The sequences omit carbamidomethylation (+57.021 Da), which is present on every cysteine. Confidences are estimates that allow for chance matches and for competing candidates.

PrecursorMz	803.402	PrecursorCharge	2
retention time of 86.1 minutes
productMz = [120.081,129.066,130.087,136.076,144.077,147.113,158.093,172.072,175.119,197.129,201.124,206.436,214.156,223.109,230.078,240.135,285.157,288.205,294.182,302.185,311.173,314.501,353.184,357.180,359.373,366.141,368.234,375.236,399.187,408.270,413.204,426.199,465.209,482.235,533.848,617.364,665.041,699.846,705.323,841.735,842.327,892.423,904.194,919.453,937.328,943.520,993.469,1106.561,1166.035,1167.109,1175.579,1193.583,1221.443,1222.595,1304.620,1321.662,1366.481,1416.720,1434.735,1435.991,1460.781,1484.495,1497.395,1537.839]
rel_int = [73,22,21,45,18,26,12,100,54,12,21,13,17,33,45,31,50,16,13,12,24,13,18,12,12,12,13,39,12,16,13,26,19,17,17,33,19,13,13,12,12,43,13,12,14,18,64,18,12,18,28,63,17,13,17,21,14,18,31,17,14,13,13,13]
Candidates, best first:
* (carb)-QLQSLTCDLESLR [0.99]
Bonds covered: 10 of 12; Protein: Glial fibrillary acidic protein (GFAP, P14136); Taxon: Homo sapiens; Measured neutral mass: 1604.789 Da
Assigned peaks: 144.077 a1, 158.093 y1-17, 172.072 b1, 175.119 y1, 201.124 SL internal, 285.157 b2, 288.205 y2, 375.236 y3, 482.235 b4-18, 617.364 y5, 892.423 y7, 993.469 y8, 1106.561 y9, 1175.579 y10-18, 1193.583 y10, 1304.620 y11-17, 1321.662 y11, 1416.720 y12-18, 1434.735 y12

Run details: organism=Homo sapiens. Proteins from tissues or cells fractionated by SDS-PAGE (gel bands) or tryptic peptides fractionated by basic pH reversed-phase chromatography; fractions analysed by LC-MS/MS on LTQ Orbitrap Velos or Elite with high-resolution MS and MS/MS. Recorded for this sample: clinical group: histologically normal; time: fetal; material: brain; extract: basic reversed-phase peptide fractionation; method: basic reversed-phase fractionation, LTQ Orbitrap Elite; fraction: 07. The digesting enzyme was trypsin. MS/MS fragmentation: HCD.